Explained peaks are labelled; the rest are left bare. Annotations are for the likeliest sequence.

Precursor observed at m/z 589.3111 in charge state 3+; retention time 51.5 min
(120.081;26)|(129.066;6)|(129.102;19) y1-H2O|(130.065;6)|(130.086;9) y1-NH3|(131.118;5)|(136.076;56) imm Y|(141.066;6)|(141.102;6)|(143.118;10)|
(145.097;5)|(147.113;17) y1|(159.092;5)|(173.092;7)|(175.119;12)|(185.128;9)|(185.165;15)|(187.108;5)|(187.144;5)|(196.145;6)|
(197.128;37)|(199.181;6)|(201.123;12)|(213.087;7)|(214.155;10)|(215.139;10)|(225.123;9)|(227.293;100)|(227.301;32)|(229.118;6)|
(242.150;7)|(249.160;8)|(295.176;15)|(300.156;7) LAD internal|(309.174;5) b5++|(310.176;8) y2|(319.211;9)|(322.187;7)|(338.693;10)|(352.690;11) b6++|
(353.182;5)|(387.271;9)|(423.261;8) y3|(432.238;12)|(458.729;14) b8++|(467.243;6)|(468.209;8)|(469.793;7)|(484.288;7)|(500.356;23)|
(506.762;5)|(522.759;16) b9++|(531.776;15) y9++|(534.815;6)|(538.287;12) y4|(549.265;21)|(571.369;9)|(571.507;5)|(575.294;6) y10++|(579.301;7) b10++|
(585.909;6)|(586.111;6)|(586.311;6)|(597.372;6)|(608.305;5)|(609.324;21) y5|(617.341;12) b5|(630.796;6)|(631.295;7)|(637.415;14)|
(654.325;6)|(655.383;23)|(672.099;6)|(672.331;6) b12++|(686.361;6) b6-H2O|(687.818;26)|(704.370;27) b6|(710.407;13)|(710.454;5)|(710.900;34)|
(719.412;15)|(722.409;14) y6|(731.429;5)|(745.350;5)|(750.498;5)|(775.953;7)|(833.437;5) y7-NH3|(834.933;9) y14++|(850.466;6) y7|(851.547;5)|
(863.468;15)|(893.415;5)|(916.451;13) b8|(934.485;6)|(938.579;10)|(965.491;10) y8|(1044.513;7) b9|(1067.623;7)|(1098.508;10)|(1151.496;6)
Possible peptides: {"PSRYISPDQLADLYK": 0.99}
Mods: none | Elemental formula: C80H124N20O25 | Matched intensity: 30% | Cleavages seen: 11 of 14 | Protein match: Alpha-enolase (ENO1, P06733) | Specificity: one end was not made by the enzyme

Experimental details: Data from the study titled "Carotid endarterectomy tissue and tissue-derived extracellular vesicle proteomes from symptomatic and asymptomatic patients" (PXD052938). Organism of origin: Homo sapiens. Proteolysis: trypsin. Mass spectrometer Orbitrap Exploris 480, fragmentation HCD.